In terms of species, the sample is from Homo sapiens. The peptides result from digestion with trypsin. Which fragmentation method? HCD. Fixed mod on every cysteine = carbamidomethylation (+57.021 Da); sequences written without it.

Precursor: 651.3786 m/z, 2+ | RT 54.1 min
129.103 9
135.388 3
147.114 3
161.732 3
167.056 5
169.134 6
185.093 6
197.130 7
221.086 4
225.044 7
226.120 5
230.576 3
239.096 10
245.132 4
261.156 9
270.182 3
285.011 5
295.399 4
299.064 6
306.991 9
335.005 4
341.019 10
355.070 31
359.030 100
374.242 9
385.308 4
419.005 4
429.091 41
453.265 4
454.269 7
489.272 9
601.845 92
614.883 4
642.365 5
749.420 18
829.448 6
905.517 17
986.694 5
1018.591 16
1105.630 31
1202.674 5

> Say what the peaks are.
- 147.114: y1+ +K
- 261.156: y2+ +N
- 374.242: y3+ +L
- 489.272: y4+ +D
- 749.420: y6+ +FL
- 1105.630: y9+ +N(+0.98)LK
- 1202.674: y10+ +P
- 601.845: y10++
- 197.130: b2+ +VP
- 129.103: y1-H2O+
- 169.134: a2+
- 642.365: precursor-H2O++
- 454.269: PN(+0.98)LK internal

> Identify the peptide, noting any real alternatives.
* VPN(+0.98)LKFLDLNK (confidence 99%)

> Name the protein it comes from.
Leucine-rich repeat neuronal protein 1 (LRRN1, Q6UXK5), residues 262 to 272.

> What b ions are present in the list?
b2.

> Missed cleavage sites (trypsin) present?
It contains 1, located after K5.

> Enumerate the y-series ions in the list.
y1, y2, y3, y4, y6, y9 and y10.